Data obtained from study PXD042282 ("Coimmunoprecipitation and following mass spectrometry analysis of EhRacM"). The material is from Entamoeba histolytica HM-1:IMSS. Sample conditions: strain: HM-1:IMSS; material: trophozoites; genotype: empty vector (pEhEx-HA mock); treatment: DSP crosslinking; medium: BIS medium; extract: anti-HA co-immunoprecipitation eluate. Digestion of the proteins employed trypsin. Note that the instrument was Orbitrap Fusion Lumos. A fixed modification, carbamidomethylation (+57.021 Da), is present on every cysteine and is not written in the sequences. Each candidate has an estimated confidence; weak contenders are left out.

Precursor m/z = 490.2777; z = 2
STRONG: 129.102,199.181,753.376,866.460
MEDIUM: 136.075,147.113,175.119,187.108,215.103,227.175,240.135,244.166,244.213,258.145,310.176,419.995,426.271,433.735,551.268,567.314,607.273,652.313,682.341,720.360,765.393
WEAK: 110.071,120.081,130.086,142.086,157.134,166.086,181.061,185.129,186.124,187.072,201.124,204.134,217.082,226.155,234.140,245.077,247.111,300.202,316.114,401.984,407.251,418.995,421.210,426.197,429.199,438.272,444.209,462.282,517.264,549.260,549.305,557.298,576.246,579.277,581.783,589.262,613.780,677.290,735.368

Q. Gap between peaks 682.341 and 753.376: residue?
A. The residue mass of alanine (A) is 71.037, which matches the gap of 71.035.

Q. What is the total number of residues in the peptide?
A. Its length is 8 residues.

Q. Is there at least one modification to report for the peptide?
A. No, there is none to report.

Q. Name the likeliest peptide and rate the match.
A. ILADEKYK 0.99

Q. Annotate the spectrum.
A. y1-H2O at 129.102, y1-NH3 at 130.086, imm Y at 136.075, y1 at 147.113, internal LA-CO at 157.134, internal LA at 185.129, internal AD at 187.072, a2 at 199.181, internal DE-CO at 217.082, b2 at 227.175, internal EK-H2O at 240.135, internal DE at 245.077, internal EK at 258.145, y2 at 310.176, internal ADE at 316.114, internal EKY at 421.210, internal LADE at 429.199, y7(2+) at 433.735, y3 at 438.272, internal ADEK at 444.209, y4-H2O at 549.305, y4 at 567.314, y5 at 682.341, y6-H2O at 735.368, y6 at 753.376, y7 at 866.460

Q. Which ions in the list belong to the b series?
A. b2.